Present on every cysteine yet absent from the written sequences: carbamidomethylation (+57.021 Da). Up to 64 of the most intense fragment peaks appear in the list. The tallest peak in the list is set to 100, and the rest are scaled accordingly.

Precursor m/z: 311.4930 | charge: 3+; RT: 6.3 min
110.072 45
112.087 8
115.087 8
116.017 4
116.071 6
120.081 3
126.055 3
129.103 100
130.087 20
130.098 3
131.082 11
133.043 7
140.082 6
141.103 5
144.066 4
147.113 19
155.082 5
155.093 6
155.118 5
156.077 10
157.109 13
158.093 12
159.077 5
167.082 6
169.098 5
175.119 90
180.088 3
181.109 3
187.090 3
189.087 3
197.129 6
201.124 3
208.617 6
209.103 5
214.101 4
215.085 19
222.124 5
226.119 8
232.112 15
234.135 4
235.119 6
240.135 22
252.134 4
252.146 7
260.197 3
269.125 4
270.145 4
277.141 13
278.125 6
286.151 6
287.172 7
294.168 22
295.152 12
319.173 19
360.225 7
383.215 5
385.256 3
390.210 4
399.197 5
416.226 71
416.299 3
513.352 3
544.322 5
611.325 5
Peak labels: 175.119: y1+ +R, 319.173: y3+ +GS, 416.226: y4+ +P, 208.617: y4++, 544.322: y5+ +K, 157.109: y1-H2O+, 158.093: y1-NH3+, 399.197: y4-NH3+, 133.043: a1+, 232.112: a2+, 112.087: imm(R-NH3)
First choice: CVEKPGSR
Certainty: very high
Close rivals: none
Modified residues: only the fixed ones
Elemental formula: C37H65N13O13S
Theoretical neutral mass: 931.4546 Da
Error: +2.8 ppm
Matched intensity: 34%
Backbone bonds with an ion: 4 of 7
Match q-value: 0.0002
From protein: Mitochondrial import inner membrane translocase subunit Tim8 B (Timm8b, P62077)
Location: 40-47
Measured neutral mass: 931.457 Da
Order not shown by the fragments: C1-E3, G6-S7

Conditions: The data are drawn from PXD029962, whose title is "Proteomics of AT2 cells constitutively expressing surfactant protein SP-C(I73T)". This sample is of Mus musculus origin. Sample details: strain: C57BL/6J; material: isolated lung alveolar type 2 cells; genotype: Sftpc I73T knock-in (I73T/CreERT). Digestion of the proteins employed trypsin. The measurements used Q Exactive HF as the mass spectrometer and HCD for fragmentation.